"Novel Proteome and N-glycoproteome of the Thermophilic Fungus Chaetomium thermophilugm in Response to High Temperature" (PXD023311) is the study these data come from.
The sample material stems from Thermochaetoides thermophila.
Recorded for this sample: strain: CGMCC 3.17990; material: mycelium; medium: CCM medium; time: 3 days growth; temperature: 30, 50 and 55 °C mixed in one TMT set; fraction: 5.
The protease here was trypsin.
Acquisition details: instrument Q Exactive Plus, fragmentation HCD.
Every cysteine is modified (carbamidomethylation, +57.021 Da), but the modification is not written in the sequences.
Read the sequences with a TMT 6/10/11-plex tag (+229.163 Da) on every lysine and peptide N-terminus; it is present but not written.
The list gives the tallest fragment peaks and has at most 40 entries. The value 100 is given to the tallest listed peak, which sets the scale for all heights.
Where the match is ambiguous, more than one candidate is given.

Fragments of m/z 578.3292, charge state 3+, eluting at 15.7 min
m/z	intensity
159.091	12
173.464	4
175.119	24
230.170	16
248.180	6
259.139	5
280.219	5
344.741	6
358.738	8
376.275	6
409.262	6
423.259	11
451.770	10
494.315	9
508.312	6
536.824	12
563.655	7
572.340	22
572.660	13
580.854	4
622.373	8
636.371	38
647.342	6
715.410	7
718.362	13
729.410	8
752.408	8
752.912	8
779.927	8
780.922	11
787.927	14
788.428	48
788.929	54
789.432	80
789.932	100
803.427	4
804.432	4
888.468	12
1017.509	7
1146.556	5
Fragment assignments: y1+ +R = 175.119; y6+ = 718.362; y8+ +GI = 888.468; y9+ +E = 1017.509; y10+ +E = 1146.556; b2++ +KE = 358.738; b3++ +E = 423.259; b4++ +G = 451.770; b5++ +I = 508.312; b6++ +G = 536.824; b7++ +A = 572.340; b8++ +Q = 636.371; b9++ +W = 729.410; b10++ +T = 779.927; y2-NH3+ = 259.139; imm. W = 159.091; intact tag = 230.170
Peptide: KEEGIGAQWTR
Probability correct: 0.99
Alternative assignments: -
Chemical formula: C71[13C]8H127N19[15N]2O22
Theoretical neutral mass: 1731.9674 Da
Precursor mass error: -0.9 ppm
Matched intensity: 34%
Cleavages seen: 10 of 10
Residues the ladder does not order: none